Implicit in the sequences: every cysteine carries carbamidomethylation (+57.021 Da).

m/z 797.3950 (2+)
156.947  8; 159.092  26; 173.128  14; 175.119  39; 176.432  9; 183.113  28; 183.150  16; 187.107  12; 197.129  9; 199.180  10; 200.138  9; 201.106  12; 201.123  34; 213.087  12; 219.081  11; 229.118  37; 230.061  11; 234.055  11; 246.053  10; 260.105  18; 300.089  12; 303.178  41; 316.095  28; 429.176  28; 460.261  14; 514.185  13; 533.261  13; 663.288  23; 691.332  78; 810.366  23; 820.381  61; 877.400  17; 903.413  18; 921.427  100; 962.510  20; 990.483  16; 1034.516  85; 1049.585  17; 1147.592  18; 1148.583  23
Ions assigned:
175.119	y1 +R
533.261	y5
691.332	y7 +GT
820.381	y8 +E
921.427	y9 +T
1034.516	y10 +L
1147.592	y11 +L
229.118	b2 +ID
903.413	y9-H2O
429.176	b4-H2O
201.123	a2
219.081	int(MS)
Top hit: IDMSLLTEGTSAAER
P(correct): 0.99
Lower-ranked matches: none in contention
PTMs: none | Elemental formula: C65H112N18O26S | Mass error: +2.4 ppm | Bonds covered: 8 of 14 | Protein: DNA helicase (MMYC01_204575, A0A175W509) | Position in protein: 910-924 | Species: Madurella mycetomatis | Precursor neutral mass: 1592.775 Da | Order taken from the database: I1-D2, M3-S4, G9-T10, S11-E14

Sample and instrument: Taxonomy: Madurella mycetomatis. The peptides result from digestion with trypsin. Instrument: Q Exactive; fragmentation: HCD.